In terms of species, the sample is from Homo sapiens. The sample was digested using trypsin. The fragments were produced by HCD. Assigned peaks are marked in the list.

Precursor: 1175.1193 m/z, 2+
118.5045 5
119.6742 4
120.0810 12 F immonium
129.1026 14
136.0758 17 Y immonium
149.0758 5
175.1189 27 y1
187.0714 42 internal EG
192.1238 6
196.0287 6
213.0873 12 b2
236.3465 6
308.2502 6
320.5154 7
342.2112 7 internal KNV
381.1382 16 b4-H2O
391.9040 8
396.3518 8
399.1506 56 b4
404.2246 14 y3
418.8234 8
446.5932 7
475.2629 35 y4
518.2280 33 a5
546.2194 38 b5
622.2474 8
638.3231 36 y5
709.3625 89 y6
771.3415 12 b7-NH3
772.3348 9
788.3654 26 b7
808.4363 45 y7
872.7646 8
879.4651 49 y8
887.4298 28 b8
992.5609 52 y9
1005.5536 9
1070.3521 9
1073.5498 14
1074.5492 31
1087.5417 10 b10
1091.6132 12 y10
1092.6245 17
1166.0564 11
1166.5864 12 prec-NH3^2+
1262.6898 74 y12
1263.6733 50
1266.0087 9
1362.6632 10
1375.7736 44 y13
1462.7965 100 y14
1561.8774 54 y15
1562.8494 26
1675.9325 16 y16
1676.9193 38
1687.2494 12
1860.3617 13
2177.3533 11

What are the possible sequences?
[-17.0265]-QTEGFKNVSLGNVLAVAYATQR
Assignment confidence: 0.99
Other candidates: nothing close